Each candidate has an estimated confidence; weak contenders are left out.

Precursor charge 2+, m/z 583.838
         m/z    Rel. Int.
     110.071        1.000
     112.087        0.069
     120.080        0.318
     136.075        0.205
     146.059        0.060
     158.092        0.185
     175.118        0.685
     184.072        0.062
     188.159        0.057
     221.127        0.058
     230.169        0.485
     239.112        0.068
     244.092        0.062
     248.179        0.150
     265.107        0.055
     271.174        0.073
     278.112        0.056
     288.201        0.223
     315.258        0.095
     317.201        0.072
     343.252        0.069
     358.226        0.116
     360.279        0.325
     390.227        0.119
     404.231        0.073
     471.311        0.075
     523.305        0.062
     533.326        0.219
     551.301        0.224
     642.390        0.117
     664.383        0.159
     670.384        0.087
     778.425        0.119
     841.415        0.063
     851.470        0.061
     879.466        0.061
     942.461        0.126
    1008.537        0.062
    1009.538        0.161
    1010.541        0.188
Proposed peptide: [TMT6plex]-SSFINTLR (99%)
Mods: a TMT 6/10/11-plex tag on the N-terminus
Chemical formula: C49[13C]4H88N13[15N]O15
Explained intensity: 43%
Bonds covered: 7 of 7
Precursor neutral mass: 1165.661 Da
Order not shown by the fragments: none
Peak identities: immonium R-17 (112.087), immonium F (120.080), y1-17 (158.092), y1 (175.118), whole tag (230.169), y2-17 (271.174), y2 (288.201), b1 (317.201), b2 (404.231), a3 (523.305), b3 (551.301), b4 (664.383), b5 (778.425), b6 (879.466)

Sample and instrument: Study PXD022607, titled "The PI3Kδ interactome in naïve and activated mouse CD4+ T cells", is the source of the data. Species: Mus musculus. Recorded for this sample: material: CD4+ T cell blasts; extract: streptavidin affinity purification; mixed: p110δ-AviTag vs control pull-down, unstimulated vs TCR-stimulated. Digestion was done with trypsin. Instrument: Q Exactive Plus, HCD.